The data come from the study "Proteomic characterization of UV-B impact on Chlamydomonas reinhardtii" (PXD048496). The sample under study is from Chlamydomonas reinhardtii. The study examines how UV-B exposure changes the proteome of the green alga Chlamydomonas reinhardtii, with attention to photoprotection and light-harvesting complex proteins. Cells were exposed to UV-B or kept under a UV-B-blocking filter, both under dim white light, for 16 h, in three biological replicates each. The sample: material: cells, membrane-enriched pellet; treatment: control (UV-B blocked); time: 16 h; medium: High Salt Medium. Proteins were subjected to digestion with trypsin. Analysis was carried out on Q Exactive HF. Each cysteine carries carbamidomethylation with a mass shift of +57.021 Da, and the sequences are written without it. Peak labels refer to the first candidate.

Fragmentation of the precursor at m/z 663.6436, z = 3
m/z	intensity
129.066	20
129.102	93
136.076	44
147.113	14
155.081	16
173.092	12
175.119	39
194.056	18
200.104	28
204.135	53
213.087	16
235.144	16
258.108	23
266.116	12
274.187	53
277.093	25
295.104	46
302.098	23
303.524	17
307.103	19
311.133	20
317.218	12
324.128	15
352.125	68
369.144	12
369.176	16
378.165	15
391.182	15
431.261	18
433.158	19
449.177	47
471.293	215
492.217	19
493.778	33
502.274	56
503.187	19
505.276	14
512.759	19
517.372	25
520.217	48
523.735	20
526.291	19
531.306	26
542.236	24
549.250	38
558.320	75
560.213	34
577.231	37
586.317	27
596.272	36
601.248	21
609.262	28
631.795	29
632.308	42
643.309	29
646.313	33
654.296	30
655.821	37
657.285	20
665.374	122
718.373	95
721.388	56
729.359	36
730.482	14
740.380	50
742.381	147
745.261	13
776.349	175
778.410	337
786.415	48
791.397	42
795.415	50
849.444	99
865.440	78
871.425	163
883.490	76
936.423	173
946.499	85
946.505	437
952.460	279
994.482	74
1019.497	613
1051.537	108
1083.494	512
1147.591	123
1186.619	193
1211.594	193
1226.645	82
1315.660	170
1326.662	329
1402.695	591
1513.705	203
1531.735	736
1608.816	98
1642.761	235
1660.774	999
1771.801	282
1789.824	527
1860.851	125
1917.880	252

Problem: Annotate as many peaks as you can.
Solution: 129.066 b2 | 175.119 y1 | 200.104 b3 | 258.108 int. EQ | 274.187 y2 | 311.133 b4-18 | 493.778 y8^2 | 1186.619 y10 | 1315.660 y11 | 1402.695 y12 | 1531.735 y13 | 1642.761 y14-18 | 1660.774 y14 | 1771.801 y15-18 | 1789.824 y15 | 1860.851 y16 | 1917.880 y17

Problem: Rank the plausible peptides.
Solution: AGAEEESEAEQAERVEVR
Chance of being right: 0.99
Likely also present: M(+15.99)EGEFTADNVAK [z=2] - 147.113 y1 | 317.218 y3 | 431.261 y4 | 718.373 y7 | 865.440 y8 | 994.482 y9